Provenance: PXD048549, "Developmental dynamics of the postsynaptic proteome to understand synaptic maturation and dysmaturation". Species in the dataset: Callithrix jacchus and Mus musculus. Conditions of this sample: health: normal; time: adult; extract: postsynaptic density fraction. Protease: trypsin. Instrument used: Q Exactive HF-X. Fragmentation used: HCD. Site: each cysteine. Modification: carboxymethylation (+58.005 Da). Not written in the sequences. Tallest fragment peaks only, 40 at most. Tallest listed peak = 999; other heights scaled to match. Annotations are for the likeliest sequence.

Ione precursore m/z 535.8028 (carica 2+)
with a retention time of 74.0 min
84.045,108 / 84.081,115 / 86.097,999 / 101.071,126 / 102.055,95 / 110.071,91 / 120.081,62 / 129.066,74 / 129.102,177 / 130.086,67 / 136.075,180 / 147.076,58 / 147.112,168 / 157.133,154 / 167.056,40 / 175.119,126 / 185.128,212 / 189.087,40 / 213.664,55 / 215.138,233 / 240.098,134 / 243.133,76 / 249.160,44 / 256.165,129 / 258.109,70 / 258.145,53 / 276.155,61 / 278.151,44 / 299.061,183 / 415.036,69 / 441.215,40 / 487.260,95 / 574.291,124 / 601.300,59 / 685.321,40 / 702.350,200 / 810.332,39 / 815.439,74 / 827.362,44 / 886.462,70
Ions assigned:
  175.12 y_1
  487.26 y_4
  601.30 y_5
  702.35 y_6
  815.44 y_7
  185.13 b_2
  256.17 b_3
  685.32 y_6-NH3
  157.13 a_2
  215.14 internal IT
  84.05 imm. Q-NH3
  86.10 imm. L/I
  101.07 imm. Q
Shortlist:
1. IAAITNPSQR (99%)
Mods: none | Molecular formula: C45H79N15O15 | Calculated mass: 1069.5880 Da | Intensity explained: 53% | Bond coverage: 6 of 9 | Termini: one end was not made by the enzyme | Order not fixed by the main ion series: I1-A2, P7-Q9